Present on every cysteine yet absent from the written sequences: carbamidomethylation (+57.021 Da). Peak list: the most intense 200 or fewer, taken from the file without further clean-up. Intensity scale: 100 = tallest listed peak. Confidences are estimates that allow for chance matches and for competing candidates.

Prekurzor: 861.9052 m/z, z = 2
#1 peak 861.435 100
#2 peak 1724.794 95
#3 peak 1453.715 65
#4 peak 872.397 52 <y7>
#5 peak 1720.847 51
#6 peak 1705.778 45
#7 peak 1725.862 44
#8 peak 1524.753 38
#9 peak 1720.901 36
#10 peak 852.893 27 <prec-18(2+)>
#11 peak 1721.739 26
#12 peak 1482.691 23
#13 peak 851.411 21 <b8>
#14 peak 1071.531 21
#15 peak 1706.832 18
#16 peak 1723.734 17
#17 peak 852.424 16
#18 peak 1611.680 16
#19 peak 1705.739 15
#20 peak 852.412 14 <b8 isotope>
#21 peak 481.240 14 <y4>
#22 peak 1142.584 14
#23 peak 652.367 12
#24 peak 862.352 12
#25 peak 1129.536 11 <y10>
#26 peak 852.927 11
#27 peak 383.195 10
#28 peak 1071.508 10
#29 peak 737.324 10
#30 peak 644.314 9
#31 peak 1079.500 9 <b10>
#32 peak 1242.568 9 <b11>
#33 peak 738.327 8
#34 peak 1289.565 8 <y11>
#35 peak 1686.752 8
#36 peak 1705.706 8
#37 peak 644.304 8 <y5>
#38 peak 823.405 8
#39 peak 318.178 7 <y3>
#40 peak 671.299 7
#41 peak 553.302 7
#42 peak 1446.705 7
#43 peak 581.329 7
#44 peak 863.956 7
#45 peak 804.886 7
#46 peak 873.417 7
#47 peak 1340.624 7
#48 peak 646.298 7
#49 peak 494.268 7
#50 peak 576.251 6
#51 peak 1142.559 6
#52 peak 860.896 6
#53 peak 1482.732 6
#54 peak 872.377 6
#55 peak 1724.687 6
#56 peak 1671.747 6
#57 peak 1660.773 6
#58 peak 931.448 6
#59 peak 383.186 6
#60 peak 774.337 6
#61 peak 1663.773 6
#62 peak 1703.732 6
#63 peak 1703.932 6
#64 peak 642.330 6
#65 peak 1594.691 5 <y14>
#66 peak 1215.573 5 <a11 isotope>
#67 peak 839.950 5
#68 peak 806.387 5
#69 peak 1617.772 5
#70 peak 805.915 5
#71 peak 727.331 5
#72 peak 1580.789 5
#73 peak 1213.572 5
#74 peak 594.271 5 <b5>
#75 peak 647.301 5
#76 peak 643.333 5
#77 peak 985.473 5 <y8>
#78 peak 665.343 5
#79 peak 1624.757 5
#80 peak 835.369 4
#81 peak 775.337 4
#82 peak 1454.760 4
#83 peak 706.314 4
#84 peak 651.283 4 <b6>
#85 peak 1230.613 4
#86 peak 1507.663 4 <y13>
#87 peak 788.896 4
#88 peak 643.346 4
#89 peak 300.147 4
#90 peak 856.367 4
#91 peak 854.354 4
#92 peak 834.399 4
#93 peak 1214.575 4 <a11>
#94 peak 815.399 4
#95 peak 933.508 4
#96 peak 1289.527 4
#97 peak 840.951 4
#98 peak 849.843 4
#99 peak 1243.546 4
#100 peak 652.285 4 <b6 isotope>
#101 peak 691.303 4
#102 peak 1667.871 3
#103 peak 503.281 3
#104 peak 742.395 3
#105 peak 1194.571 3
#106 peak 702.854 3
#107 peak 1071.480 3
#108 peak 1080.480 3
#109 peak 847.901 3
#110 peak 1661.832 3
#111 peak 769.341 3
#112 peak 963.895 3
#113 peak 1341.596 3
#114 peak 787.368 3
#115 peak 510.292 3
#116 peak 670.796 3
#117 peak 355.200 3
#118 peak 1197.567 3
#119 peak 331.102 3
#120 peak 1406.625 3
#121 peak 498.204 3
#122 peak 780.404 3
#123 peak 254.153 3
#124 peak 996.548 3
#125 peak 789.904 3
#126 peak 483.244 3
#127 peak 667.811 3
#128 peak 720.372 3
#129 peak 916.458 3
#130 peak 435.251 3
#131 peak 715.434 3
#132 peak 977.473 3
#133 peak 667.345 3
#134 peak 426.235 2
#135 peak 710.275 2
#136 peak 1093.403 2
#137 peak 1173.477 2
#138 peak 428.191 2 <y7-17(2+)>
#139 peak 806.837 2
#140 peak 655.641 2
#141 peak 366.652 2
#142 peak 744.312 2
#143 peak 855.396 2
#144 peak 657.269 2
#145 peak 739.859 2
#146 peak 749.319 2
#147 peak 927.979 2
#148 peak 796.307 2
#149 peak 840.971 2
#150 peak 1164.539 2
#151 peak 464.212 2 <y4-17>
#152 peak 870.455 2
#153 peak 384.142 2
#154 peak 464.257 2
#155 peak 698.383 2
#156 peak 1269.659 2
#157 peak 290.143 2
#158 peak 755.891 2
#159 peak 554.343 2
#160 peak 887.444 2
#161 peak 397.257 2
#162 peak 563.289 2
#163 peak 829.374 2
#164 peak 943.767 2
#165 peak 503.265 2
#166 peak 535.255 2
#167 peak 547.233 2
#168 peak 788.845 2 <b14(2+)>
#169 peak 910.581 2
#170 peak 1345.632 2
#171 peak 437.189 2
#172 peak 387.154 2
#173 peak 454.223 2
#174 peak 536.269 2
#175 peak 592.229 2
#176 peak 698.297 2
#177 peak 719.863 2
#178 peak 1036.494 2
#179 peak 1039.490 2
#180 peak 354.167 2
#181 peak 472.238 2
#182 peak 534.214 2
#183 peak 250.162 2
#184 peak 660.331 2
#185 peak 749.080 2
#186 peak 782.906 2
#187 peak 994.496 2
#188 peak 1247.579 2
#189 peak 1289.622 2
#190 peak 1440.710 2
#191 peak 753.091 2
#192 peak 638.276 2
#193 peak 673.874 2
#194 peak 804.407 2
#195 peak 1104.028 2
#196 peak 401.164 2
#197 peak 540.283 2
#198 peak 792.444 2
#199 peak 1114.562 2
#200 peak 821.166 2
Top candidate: KSAFCGSIPMYYNGK
Match confidence: 99%
Modifications: only the fixed ones
Error: +3.1 ppm
Bonds covered: 11 of 14
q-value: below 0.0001
Residues whose order the peaks leave open: A3-F4, P9-M10, N13-G14

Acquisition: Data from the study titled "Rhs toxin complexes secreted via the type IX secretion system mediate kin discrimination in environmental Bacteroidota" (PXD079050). This one is from Chryseobacterium nematophagum. Recorded for this sample: material: culture supernatant (secreted proteins); time: overnight culture; extract: TCA precipitation. The sample was digested using trypsin. The mass spectrometer was timsTOF HT.